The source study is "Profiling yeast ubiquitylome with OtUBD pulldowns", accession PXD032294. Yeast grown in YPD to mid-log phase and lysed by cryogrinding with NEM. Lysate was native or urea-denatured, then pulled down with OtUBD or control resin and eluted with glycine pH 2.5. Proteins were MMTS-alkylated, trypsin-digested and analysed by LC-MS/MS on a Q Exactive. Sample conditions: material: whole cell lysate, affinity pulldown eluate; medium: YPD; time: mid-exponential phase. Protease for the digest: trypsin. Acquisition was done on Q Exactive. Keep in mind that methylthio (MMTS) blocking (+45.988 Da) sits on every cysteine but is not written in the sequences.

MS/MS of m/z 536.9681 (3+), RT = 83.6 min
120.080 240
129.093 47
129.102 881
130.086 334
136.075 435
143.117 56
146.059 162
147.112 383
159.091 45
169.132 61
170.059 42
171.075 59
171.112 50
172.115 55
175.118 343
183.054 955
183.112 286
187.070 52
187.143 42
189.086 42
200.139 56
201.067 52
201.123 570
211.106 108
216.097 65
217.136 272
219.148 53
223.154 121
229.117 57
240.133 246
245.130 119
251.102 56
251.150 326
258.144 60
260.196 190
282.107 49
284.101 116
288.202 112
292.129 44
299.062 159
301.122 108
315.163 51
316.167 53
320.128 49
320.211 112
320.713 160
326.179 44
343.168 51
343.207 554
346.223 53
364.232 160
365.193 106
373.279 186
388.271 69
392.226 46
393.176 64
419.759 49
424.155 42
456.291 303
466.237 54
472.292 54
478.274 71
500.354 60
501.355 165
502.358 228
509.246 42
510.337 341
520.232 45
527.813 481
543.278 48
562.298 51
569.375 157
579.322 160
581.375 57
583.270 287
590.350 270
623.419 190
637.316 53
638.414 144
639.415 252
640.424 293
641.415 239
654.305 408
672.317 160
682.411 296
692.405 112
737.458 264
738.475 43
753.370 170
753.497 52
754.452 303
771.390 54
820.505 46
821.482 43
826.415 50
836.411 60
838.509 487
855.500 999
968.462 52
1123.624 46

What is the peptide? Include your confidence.
EVEKDAVTNIHLLK
Confidence in the match: 0.99

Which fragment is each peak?
y1-H2O = 129.102 | y1-NH3 = 130.086 | y1 = 147.112 | y3^2+ = 187.143 | a2 = 201.123 | b2-H2O = 211.106 | b2 = 229.117 | y2 = 260.196 | int(KDA) = 315.163 | int(IHL) = 364.232 | int(NIH) = 365.193 | y3 = 373.279 | y7^2+ = 419.759 | int(TNIH) = 466.237 | int(NIHL) = 478.274 | y4 = 510.337 | b5-H2O = 583.270 | y5 = 623.419 | b6-H2O = 654.305 | b6 = 672.317 | y6 = 737.458 | b7-H2O = 753.370 | b7 = 771.390 | y7-H2O = 820.505 | y7-NH3 = 821.482 | y7 = 838.509 | b9-H2O = 968.462

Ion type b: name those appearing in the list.
b2, b6 and b7.

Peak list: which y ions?
y1, y2, y3, y4, y5, y6 and y7.